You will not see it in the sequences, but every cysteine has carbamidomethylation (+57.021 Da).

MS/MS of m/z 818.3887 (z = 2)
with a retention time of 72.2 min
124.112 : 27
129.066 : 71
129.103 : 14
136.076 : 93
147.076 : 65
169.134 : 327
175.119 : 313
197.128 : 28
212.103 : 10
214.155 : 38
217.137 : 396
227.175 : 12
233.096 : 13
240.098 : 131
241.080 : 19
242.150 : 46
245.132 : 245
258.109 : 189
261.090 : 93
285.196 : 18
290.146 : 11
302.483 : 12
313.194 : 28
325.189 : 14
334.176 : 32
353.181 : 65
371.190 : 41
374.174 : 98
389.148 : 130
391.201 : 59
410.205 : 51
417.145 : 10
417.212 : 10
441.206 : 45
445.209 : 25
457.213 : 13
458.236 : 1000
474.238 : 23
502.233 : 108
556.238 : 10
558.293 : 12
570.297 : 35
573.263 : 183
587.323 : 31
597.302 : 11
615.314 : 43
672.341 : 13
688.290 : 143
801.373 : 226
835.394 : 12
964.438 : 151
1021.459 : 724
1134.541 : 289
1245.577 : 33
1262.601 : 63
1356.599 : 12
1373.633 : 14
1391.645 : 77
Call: LMEQLGYLDDPADR (0.99)
PTMs: none
Calculated mass: 1634.7610 Da
Precursor error: +1.1 ppm
Explained intensity: 85%
Backbone bonds with an ion: 11 of 13
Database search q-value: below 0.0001
Precursor neutral mass: 1634.763 Da
Stretches of unproven order: L1-M2, P11-A12
Assigned peaks:
y1	175.119
y2	290.146
y4	458.236
y5	573.263
y6	688.290
y7	801.373
y8	964.438
y9	1021.459
y10	1134.541
y11	1262.601
y12	1391.645
b2	245.132
b3	374.174
b4	502.233
b5	615.314
b6	672.341
b7	835.394
y4-NH3	441.206
y5-NH3	556.238
y11-NH3	1245.577
y12-H2O	1373.633
b5-H2O	597.302
a2	217.137
a4	474.238
a5	587.323
internal-QL-CO	214.155
internal-ME-CO	233.096
internal-EQ-H2O	240.098
internal-QL	242.150
internal-EQ	258.109
internal-ME	261.090
internal-LGY	334.176
internal-EQL-H2O	353.181
internal-EQL	371.190
internal-MEQ	389.148
imm(Y)	136.076

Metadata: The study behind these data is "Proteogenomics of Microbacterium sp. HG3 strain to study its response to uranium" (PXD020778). Organism(s): Microbacterium sp. Conditions of this sample: strain: HG3. Proteins were digested with trypsin. Instrument: Q Exactive HF.